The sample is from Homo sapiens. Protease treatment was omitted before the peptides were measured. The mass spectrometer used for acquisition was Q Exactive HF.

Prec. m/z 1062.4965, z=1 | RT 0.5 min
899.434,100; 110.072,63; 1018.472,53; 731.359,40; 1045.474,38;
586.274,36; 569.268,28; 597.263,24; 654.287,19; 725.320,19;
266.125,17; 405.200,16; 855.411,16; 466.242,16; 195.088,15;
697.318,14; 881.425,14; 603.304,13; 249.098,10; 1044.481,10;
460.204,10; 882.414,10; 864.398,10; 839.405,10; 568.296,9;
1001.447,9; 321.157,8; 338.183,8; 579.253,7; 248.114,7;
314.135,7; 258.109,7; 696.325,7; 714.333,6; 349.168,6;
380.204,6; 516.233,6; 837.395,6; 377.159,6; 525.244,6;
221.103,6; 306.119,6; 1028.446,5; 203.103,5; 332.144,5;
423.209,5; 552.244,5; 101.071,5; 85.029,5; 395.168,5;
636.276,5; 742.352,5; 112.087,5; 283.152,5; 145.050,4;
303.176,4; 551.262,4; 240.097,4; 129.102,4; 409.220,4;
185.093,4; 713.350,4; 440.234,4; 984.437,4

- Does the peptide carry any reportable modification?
  No modifications to list.

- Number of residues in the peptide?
  The peptide is 9 residues long.

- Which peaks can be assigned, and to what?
  101.071 immonium Q, 110.072 immonium H, 112.087 immonium R-NH3, 195.088 internal HG, 203.103 b2, 240.097 internal EQ-H2O, 258.109 internal EQ, 266.125 internal QH, 332.144 b3, 338.183 y2, 377.159 internal EQH-H2O, 395.168 internal EQH, 409.220 y3, 460.204 b4, 466.242 y4, 569.268 a5, 579.253 b5-H2O, 586.274 y5-NH3, 597.263 b5, 603.304 y5, 636.276 b6-H2O, 654.287 b6, 714.333 y6-NH3, 725.320 b7, 731.359 y6, 864.398 b8-NH3, 881.425 b8, 1044.481 precursor-H2O, 1045.474 precursor-NH3

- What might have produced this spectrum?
  TTEQHGARY (confidence 99%)

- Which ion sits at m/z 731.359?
  m/z 731.359 is assigned as y6, that is, the last 6 residues (QHGARY), charge 1+.